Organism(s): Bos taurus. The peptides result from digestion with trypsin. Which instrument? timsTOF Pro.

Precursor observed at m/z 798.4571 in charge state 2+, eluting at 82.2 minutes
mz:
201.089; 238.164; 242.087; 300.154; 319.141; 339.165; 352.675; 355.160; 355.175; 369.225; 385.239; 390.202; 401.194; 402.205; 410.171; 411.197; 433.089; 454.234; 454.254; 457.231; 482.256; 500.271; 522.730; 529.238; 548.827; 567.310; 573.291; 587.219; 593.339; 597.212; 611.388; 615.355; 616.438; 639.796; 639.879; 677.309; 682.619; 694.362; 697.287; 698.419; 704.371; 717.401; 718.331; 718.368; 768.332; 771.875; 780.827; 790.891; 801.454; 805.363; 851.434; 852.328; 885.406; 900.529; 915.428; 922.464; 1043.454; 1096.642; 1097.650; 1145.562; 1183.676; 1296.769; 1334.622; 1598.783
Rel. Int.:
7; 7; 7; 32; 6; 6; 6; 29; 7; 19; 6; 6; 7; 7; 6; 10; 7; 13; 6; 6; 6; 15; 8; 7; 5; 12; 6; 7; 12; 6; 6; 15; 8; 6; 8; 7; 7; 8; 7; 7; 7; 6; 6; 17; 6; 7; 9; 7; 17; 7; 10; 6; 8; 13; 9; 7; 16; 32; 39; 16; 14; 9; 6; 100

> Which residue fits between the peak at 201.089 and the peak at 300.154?
gap=99.065; residue=valine (V); residue mass=99.068

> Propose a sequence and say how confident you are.
AEVLSPVVSVFVPPR (0.99)

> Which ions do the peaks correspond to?
201.089 [b2] | 300.154 [b3] | 369.225 [y3] | 482.256 [b5-H2O] | 500.271 [b5] | 548.827 [y10++] | 615.355 [y5] | 639.879 [y12-H2O++] | 698.419 [y13++] | 801.454 [y7] | 900.529 [y8] | 1096.642 [y10] | 1097.650 [y10 isotope] | 1183.676 [y11] | 1296.769 [y12]

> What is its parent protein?
Ig mu chain C region (A0A3Q1M032), residues 158 to 172 (not unique: other genes encoding it, 1).

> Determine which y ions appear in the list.
y3, y5, y7, y8, y10, y11, y12 and y13.